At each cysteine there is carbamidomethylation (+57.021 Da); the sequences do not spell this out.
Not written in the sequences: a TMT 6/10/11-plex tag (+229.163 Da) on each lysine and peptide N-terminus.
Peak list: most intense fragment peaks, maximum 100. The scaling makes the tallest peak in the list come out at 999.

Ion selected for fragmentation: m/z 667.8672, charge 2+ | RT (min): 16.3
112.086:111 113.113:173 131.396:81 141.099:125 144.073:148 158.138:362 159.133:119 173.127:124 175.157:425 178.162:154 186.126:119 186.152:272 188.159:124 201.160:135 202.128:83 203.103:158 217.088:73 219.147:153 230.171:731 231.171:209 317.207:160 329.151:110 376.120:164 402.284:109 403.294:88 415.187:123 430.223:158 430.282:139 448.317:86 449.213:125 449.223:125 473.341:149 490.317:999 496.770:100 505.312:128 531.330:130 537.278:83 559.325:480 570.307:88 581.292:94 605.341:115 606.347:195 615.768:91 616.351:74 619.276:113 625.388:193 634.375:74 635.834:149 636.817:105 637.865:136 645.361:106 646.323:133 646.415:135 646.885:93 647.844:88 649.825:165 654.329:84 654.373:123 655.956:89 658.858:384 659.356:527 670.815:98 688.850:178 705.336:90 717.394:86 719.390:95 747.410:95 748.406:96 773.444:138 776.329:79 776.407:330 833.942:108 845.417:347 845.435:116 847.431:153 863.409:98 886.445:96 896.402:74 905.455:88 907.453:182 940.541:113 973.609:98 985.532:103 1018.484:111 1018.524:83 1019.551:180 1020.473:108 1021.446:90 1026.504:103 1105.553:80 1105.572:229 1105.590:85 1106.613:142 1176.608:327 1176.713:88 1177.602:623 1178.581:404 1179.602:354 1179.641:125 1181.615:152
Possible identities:
- SLEGNDGGK	99%
Modifications: only the fixed ones; Chemical formula: C50[13C]8H97N13[15N]2O20; Theoretical neutral mass: 1333.7243 Da; Precursor error: -3.4 ppm; Bond coverage: 6 of 8; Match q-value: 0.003; Precursor neutral mass: 1333.720 Da; Specificity: one end was not made by the enzyme; Order taken from the database: G7-K9
Fragment ions: 230.171 = cleaved tag, 317.207 = b1, 402.284 = a2, 430.282 = b2, 490.317 = y3, 531.330 = a3, 559.325 = b3, 605.341 = y4, 616.351 = b4, 658.858 = prec-18(2+), 659.356 = prec-17(2+), 719.390 = y5, 776.407 = y6, 845.417 = b6, 905.455 = y7, 1018.524 = y8

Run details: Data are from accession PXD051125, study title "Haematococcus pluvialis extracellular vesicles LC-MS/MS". Conditions of this sample: organism: Haematococcus pluvialis; material: extracellular vesicles from culture medium; treatment: high light (350 µmol/m2/s) and sodium acetate (45 mM) stress; extract: exosome protein extraction kit, tryptic peptides; method: TMT labelling, HPLC fractionation, LC-MS/MS. Protease for the digest: trypsin.